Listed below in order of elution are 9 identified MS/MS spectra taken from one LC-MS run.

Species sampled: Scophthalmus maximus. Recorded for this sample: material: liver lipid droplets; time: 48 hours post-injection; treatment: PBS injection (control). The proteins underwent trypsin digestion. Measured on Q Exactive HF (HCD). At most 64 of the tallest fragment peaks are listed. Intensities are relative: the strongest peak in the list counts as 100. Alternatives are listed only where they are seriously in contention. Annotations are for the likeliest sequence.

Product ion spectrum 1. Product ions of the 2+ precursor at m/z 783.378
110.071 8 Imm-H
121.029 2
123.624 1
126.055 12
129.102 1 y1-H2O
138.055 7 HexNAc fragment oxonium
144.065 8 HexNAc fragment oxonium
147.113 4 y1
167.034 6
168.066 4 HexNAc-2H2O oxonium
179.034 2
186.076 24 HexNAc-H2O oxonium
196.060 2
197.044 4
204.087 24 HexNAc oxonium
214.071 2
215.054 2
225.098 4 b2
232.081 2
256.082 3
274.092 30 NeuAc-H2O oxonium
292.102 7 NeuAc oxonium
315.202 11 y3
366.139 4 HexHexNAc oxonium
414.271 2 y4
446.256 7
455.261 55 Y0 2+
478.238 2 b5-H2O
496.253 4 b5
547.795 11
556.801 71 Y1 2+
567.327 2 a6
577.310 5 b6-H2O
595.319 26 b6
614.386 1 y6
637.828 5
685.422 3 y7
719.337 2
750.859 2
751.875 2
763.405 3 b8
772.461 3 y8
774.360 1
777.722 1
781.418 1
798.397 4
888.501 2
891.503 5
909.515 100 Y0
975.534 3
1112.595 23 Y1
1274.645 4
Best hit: HSATVVPAK plus O-linked sugar of composition HexNAc1Hex1NeuAc1 (+656.228 Da), site not determined (probable, 90%)

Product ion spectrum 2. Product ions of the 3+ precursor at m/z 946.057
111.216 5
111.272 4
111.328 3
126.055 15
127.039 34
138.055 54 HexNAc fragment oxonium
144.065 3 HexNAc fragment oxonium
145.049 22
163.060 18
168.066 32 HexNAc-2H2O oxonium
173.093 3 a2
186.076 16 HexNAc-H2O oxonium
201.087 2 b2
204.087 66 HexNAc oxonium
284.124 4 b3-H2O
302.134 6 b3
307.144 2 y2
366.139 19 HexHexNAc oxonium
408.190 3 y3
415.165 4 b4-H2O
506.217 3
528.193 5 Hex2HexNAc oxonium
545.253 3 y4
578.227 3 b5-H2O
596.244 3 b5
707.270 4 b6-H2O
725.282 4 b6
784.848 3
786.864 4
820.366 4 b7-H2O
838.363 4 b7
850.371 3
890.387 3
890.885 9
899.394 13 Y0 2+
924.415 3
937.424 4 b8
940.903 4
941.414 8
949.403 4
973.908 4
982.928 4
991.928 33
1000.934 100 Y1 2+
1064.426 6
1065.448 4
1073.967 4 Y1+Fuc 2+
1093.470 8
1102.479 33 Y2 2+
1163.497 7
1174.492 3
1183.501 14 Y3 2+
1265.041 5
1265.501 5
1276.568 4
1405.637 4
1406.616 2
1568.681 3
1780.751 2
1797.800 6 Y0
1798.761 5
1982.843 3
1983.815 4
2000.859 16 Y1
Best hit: EATMYEIVDSN(HexNAc2Hex3Fuc1)HTC(cam)K (probable, 90%)
Molecular formula: C114H182N22O57S2
Backbone bonds with an ion: 9 of 14

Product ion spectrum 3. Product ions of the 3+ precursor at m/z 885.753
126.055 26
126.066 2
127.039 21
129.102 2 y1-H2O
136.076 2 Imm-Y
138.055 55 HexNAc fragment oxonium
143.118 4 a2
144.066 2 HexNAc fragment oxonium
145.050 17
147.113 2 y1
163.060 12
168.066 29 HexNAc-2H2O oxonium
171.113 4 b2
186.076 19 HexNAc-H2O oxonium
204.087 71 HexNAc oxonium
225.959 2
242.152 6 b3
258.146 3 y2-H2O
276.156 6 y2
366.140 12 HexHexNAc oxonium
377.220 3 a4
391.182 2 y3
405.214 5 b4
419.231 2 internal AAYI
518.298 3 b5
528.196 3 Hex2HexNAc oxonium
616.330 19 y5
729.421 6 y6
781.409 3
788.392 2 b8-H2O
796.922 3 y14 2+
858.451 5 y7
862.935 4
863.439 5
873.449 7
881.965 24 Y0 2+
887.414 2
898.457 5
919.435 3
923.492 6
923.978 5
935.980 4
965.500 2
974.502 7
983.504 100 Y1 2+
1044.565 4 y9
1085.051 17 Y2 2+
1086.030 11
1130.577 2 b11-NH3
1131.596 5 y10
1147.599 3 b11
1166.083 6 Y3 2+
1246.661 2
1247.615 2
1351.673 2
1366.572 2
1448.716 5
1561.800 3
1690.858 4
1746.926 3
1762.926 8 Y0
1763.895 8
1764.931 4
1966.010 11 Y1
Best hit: VAAYIN(HexNAc2Hex3)SSVELPKDEK (probable, 90%)
Molecular formula: C112H183N21O52
Backbone bonds with an ion: 12 of 15

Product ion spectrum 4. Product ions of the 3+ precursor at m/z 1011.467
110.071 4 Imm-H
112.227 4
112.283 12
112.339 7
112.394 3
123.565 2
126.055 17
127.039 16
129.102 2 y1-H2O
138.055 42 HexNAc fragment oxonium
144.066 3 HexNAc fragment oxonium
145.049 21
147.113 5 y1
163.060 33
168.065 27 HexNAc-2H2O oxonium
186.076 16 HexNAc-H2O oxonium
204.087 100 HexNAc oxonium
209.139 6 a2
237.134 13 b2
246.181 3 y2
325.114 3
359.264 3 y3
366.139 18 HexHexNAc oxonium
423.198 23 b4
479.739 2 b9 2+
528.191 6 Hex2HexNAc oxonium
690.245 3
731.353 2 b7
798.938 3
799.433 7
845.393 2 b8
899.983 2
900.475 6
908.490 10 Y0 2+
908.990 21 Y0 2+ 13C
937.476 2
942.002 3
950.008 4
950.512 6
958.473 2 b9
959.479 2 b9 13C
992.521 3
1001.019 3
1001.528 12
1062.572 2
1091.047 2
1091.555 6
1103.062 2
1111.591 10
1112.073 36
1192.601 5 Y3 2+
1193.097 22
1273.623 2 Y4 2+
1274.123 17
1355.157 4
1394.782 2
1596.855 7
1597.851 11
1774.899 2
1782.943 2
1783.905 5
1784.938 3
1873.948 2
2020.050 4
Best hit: HVGEPPNNLGN(HexNAc2Hex5)NTLLVK (probable, 90%)
Molecular formula: C125H206N26O60
Backbone bonds with an ion: 8 of 16

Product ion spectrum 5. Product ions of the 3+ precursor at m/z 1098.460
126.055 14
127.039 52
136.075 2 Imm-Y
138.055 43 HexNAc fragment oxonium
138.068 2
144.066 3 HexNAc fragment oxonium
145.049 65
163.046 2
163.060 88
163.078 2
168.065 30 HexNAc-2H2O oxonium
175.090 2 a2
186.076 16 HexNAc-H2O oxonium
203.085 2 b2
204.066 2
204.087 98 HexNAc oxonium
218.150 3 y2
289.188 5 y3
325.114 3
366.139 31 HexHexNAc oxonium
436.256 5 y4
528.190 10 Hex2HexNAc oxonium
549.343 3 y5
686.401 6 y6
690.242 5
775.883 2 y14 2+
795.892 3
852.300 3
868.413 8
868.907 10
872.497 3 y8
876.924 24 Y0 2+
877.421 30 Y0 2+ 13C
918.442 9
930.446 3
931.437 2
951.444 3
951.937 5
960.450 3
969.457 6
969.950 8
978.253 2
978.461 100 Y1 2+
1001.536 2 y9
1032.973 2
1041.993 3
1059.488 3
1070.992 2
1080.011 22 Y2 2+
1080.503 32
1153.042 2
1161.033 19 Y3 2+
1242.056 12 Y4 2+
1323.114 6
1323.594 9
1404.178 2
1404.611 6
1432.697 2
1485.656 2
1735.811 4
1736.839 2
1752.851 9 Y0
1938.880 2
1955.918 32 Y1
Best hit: AMYSANN(HexNAc2Hex7)ESVHLFAAK (probable, 90%)
Molecular formula: C135H213N23O69S
Backbone bonds with an ion: 8 of 15

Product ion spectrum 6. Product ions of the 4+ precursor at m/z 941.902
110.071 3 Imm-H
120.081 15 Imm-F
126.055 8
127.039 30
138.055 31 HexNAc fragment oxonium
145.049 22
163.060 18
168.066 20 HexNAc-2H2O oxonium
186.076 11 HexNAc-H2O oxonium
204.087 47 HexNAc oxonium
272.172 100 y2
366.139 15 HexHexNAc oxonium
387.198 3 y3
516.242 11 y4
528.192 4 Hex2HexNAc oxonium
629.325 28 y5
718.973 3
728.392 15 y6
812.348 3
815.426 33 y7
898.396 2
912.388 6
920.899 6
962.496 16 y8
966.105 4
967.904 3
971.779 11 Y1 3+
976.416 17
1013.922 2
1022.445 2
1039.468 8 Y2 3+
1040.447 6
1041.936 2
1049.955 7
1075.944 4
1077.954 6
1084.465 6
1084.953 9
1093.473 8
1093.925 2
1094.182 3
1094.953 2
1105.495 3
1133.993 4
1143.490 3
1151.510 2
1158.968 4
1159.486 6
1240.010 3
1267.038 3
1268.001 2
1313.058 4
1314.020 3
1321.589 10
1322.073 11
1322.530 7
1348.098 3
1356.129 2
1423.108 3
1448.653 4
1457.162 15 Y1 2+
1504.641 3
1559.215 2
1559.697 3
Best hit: HNN(HexNAc2Hex4)GTQHIWESDSNQFSVIEDPR (probable, 90%)
Molecular formula: C155H234N38O71
Backbone bonds with an ion: 7 of 22

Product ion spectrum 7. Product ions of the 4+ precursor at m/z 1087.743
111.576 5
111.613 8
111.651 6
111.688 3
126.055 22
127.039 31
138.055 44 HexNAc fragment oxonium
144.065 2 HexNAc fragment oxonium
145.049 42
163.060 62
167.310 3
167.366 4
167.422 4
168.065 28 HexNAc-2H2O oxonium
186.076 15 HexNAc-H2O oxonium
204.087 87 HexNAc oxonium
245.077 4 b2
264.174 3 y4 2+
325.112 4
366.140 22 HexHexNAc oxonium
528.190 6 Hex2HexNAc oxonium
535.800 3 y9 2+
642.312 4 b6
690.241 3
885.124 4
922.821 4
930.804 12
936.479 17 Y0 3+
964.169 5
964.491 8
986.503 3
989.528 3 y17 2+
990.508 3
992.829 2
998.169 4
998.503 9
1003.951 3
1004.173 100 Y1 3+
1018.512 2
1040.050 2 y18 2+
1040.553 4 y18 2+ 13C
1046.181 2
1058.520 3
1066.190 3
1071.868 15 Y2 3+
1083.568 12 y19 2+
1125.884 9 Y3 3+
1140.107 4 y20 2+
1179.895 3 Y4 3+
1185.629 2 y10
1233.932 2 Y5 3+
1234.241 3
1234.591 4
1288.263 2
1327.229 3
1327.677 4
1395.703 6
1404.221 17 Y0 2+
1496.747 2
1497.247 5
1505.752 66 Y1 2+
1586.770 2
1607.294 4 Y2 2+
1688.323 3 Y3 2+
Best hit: DEIGN(HexNAc2Hex7)ISTSHLQVLDDSVEVEVRPR (probable, 90%)
Molecular formula: C176H291N37O89
Backbone bonds with an ion: 8 of 24

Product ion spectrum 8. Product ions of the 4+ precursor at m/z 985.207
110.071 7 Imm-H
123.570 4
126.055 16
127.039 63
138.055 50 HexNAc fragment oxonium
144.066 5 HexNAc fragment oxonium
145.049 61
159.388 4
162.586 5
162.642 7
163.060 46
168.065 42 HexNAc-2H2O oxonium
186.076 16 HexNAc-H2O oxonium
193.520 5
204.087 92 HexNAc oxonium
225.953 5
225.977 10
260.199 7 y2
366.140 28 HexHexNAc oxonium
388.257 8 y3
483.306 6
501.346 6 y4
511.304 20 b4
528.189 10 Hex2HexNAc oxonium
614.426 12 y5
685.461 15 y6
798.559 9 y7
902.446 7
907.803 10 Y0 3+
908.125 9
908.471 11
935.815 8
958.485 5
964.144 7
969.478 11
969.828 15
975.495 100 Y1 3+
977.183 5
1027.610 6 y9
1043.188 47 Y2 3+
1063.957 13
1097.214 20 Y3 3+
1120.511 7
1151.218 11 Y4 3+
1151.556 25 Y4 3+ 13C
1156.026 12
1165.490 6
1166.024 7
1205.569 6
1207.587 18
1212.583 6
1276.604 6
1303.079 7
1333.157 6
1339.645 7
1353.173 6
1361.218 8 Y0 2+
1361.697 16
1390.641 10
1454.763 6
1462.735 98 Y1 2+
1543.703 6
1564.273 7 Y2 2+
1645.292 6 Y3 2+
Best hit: IFLHPGFQN(HexNAc2Hex5)HSDWDNDLALIQLK (probable, 90%)
Molecular formula: C172H261N35O70
Backbone bonds with an ion: 8 of 22

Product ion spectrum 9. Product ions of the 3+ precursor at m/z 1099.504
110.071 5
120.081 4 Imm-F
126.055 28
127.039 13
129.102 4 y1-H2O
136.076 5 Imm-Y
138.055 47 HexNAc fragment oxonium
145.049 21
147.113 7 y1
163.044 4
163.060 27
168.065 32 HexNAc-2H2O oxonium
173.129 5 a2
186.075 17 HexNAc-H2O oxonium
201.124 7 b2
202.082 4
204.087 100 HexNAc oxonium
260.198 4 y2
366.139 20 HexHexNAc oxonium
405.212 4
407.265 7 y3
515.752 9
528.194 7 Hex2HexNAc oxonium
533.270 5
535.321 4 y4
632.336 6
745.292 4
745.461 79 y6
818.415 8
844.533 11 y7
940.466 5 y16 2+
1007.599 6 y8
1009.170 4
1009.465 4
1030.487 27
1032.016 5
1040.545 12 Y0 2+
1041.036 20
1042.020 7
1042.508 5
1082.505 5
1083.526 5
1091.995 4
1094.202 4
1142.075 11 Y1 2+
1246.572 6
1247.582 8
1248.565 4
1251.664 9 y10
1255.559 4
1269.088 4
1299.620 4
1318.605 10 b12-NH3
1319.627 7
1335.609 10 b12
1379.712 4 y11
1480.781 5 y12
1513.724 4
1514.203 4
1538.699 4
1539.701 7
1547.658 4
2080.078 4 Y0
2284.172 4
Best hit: SILGN(HexNAc2Hex5)DTQDEYVPLQFLK (probable, 90%)
Molecular formula: C140H222N24O66
Backbone bonds with an ion: 11 of 17
Source protein: C3/C5 convertase (LOC118301188, A0A8D3ADK6)
Location: 755-772